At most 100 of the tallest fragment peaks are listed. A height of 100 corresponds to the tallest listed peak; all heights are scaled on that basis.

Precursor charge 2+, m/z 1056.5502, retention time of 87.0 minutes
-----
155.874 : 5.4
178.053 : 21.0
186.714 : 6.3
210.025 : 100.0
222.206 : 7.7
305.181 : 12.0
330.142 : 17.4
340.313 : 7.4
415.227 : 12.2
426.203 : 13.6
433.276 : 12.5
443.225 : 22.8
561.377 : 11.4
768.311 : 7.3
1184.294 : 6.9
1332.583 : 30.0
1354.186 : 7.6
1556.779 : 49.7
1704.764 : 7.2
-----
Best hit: NSAGLLPSHMWEIDKKTGK (very likely)
Modifications: none; Formula: C93H150N26O28S; Monoisotopic mass: 2111.0834 Da; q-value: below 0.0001; Protein: Uncharacterized protein (LtaPh_2719700, A0A640KKQ5); Location: 1208-1226; Protein's organism: Leishmania tarentolae; Measured neutral mass: 2111.086 Da; Residues whose order the peaks leave open: N1-G4, P7-D14, T17-K19
Marked peaks:
- 1556.779: y13
- 443.225: b5
- 330.142: b4
- 426.203: b5-NH3
- 433.276: y4
- 415.227: a5
- 305.181: y3
- 561.377: y5
- 768.311: internal-PSHMWE

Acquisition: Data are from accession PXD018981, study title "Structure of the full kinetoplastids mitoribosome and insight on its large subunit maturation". The study's record names Leishmania tarentolae and Trypanosoma cruzi cruzi. Enzymatic digestion was performed using trypsin. Acquired on Q Exactive with HCD.